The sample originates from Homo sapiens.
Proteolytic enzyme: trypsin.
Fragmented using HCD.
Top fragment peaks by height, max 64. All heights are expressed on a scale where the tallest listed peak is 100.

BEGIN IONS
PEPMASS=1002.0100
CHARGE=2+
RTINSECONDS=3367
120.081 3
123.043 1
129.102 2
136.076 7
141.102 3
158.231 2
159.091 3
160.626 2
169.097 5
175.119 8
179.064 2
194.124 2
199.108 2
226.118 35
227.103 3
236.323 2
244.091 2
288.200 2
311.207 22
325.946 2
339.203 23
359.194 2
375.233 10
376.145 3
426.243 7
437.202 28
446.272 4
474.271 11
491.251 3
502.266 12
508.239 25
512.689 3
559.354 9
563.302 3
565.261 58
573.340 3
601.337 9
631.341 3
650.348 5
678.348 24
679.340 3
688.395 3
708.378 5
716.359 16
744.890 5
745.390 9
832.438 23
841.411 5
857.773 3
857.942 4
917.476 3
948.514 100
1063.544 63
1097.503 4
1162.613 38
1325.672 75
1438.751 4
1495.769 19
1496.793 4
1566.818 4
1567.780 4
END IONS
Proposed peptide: (-17.03)-QDIPAGLYVDPYELASLR, 0.99
PTMs: cyclisation to pyroglutamate on the N-terminus | Elemental formula: C92H139N21O29 | Cleavages seen: 14 of 17 | Protein match: GPI alpha-1,4-mannosyltransferase I, stabilizing subunit (PIGX, Q8TBF5) | Protein positions: 83-100 | Observed mass: 2002.005 Da
Marked peaks: {"immonium Y": 136.076, "internal PA-CO": 141.102, "internal PA": 169.097, "y1": 175.119, "internal PAG": 226.118, "y2": 288.200, "internal IPAG": 339.203, "y3": 375.233, "b4": 437.202, "y4": 446.272, "internal LYVD": 491.251, "internal PAGLY": 502.266, "b5": 508.239, "y5": 559.354, "b6": 565.261, "internal PAGLYV": 601.337, "a7": 650.348, "b7": 678.348, "y6": 688.395, "y15^2": 832.438, "b8": 841.411, "y8": 948.514, "y9": 1063.544, "y10": 1162.613, "y11": 1325.672, "y12": 1438.751, "y13": 1495.769, "y14": 1566.818}